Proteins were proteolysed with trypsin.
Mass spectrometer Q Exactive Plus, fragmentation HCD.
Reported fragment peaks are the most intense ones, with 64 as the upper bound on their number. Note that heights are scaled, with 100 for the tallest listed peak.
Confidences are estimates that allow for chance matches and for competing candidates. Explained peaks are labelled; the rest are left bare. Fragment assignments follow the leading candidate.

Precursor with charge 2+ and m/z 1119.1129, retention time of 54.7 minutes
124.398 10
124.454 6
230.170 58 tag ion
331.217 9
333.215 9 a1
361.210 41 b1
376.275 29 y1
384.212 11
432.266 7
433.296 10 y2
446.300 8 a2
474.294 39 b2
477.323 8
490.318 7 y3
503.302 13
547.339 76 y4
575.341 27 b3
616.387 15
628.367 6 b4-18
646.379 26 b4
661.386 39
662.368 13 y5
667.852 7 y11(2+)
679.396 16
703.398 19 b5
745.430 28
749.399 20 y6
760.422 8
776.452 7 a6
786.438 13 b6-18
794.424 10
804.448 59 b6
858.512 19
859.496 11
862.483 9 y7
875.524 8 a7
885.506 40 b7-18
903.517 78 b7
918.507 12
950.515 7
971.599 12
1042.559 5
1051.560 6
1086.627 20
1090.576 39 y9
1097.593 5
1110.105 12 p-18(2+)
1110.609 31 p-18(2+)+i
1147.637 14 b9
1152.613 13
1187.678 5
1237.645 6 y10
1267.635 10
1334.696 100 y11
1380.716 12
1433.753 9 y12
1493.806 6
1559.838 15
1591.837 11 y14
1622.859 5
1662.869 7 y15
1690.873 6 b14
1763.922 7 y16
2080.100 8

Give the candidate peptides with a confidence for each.
1. (tmt)-MITAGTVPFPMLSDGGGK(tmt), very high

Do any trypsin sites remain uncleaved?
There are none.

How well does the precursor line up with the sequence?
Calc. m/z 1119.1073, error +5.0 ppm.

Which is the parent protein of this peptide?
Alkyl hydroperoxide reductase C (DQK91_16965, A0A6P1ZCI2), residues 128 to 145.

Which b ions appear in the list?
b1, b2, b3, b4, b5, b6, b7, b9 and b14.